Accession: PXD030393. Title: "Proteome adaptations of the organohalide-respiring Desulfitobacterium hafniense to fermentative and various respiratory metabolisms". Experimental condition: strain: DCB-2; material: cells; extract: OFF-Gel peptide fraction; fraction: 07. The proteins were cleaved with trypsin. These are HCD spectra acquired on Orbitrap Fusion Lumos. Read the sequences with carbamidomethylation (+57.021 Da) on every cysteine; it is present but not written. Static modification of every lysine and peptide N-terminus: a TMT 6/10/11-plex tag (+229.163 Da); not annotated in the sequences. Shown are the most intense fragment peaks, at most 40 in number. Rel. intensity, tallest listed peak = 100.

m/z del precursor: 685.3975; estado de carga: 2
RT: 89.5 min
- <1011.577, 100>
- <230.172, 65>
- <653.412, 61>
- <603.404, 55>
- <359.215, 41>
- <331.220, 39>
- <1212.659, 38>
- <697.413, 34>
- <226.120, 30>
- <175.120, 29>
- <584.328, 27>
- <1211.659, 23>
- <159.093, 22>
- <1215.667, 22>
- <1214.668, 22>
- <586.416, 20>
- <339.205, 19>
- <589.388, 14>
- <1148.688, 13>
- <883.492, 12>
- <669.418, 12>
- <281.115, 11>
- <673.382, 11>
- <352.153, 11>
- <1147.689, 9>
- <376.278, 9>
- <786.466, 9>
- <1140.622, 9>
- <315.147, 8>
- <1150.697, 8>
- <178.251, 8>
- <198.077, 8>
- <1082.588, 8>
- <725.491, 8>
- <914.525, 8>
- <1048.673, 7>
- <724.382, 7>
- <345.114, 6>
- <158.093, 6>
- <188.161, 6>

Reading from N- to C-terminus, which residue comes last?
That is arginine (R).

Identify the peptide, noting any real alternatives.
EPQIWQAIR (confident)

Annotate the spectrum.
158.09 → y1-NH3
159.09 → imm. W
175.12 → y1
226.12 → int PQ
230.17 → whole tag
315.15 → int WQ
331.22 → a1
339.21 → int PQI
359.22 → b1
584.33 → b3
669.42 → a4
673.38 → y5
697.41 → b4
724.38 → int PQIWQA
786.47 → y6
883.49 → b5
914.53 → y7
1011.58 → y8
1082.59 → b7

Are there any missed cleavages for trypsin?
Zero missed sites.

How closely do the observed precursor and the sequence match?
m/z (calc) = 685.3931; error = +6.4 ppm.